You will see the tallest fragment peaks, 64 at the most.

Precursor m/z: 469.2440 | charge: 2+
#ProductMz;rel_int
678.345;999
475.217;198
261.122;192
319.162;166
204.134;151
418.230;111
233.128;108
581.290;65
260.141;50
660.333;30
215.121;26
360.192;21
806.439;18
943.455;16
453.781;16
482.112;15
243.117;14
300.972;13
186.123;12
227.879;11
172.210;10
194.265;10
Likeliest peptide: MKPYVDGK
Assignment confidence: 0.99
Calculated monoisotopic mass: 936.4739 Da
Error: -0.5 ppm
Bonds covered: 6 of 7
Taxon: Homo sapiens
Precursor neutral mass: 936.473 Da
Order not fixed by the main ion series: G7-K8
Fragment matches:
678.35  y(6)
475.22  int. PYVD
261.12  int. PY
319.16  y(3)
204.13  y(2)
418.23  y(4)
233.13  int. PY-CO
581.29  y(5)
260.14  b(2)
660.33  y(6)-H2O
360.19  int. PYV
806.44  y(7)
243.12  b(2)-NH3
186.12  y(2)-H2O

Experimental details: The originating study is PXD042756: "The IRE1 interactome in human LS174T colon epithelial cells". The sample under study is from Homo sapiens. The sample: strain: LS174T; material: colon epithelial cell line. The proteins underwent trypsin digestion. Mass spectrometer used: Q Exactive. These are deconvoluted peaks, so an ion of higher charge, the precursor included, can appear at its 1+ m/z.